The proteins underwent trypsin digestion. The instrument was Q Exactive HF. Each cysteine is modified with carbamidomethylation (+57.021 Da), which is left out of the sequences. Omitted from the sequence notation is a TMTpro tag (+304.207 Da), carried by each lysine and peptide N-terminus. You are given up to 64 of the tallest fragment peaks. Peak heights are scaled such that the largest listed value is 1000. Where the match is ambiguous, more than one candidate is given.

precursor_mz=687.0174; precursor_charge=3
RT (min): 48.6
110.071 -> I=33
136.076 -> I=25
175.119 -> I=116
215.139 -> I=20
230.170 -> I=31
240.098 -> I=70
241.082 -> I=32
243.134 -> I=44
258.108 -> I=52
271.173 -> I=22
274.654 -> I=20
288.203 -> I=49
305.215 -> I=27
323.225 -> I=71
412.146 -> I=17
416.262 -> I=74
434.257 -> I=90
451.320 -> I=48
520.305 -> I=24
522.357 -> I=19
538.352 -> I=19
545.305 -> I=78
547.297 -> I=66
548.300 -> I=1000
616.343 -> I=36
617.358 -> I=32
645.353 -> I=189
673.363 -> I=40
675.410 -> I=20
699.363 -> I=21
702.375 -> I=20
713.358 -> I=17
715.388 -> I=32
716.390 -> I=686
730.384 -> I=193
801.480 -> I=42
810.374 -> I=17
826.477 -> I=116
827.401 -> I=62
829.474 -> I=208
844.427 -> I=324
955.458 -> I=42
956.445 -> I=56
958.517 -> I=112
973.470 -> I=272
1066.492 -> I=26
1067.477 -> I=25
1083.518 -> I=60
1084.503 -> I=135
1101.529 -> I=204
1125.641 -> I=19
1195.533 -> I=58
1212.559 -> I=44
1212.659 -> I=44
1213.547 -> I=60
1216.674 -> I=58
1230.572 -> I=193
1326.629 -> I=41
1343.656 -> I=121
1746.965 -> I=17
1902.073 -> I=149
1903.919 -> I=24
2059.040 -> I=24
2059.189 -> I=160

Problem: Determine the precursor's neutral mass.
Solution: The neutral mass is 2058.030 Da, from (m/z − 1.00728) × 3.

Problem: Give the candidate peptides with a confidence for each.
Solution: ENPALEQENGQEQLR
Reliability: secure

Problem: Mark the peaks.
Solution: {"b2": 548.300, "b4": 716.390, "y7": 844.427, "y8": 973.470, "b5": 829.474, "y9": 1101.529, "y6": 730.384, "y10": 1230.572, "b3": 645.353, "y9-NH3": 1084.503, "y11": 1343.656, "y1": 175.119, "b6": 958.517, "b1": 434.257, "y4": 545.305, "y3": 416.262, "internal EQ-H2O": 240.098, "y7-NH3": 827.401, "y10-NH3": 1213.547, "y9-H2O": 1083.518, "y8-NH3": 956.445, "internal EQ": 258.108, "y2": 288.203, "internal LE": 243.134, "y10-H2O": 1212.559, "a5": 801.480, "y8-H2O": 955.458, "y11-NH3": 1326.629, "y5": 673.363, "a3": 617.358, "intact tag": 305.215, "a2": 520.305, "parent": 2059.040, "y2-NH3": 271.173, "b4-NH3": 699.363, "internal LE-CO": 215.139, "y6-NH3": 713.358}

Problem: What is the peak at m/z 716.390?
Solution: That's b4 at m/z 716.390, in other words the first 4 residues (ENPA), charge 1+.

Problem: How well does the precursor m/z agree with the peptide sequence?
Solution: +0.1 ppm, based on a calculated m/z of 687.0174.